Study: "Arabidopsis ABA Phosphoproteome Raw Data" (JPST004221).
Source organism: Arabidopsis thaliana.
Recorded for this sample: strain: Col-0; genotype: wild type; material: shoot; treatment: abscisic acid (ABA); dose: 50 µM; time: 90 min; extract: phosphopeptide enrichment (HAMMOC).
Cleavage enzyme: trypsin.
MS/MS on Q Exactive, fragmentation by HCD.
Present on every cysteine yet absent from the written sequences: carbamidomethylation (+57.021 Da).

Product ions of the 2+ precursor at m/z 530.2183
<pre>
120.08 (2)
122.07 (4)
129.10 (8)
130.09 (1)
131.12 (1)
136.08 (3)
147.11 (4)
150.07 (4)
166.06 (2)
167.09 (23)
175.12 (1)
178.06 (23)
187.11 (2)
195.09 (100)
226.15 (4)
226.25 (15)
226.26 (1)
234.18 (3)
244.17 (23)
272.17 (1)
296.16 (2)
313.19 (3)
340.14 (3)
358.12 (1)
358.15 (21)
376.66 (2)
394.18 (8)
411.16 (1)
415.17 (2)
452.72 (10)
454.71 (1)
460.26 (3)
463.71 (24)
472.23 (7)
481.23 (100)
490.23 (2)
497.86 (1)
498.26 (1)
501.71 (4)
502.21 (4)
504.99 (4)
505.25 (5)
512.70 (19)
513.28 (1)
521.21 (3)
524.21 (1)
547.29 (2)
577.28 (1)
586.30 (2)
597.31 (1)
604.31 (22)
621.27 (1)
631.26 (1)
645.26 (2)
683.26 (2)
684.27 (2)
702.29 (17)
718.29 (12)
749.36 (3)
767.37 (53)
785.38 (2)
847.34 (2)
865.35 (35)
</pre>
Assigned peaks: 147.11 y1 +K, 244.17 y2 +P, 411.16 y3 +S[+79.9663], 645.26 y5 +SF, 702.29 y6 +G, 865.35 y7 +Y, 501.71 y8^2 +H, 195.09 b2 +GH, 358.15 b3 +Y, 415.17 b4 +G, 502.21 b5 +S, 129.10 y1-H2O, 130.09 y1-NH3, 226.15 y2-H2O, 313.19 y3-H3PO4, 460.26 y4-H3PO4, 547.29 y5-H3PO4, 604.31 y6-H3PO4, 684.27 y6-H2O, 767.37 y7-H3PO4, 847.34 y7-H2O, 452.72 y8-H3PO4^2, 340.14 b3-H2O, 631.26 b6-H2O, 718.29 b7-H3PO4, 167.09 a2, 481.23 prec-H3PO4^2, 521.21 prec-H2O^2, 120.08 imm. F, 136.08 imm. Y
Likeliest peptide: GHYGSFS[+79.9663]PK
Assignment confidence: 0.99
Mods: phosphorylation on S7; Monoisotopic mass: 1058.4223 Da; Precursor error: -0.2 ppm; Explained intensity: 76%; Neutral mass: 1058.422 Da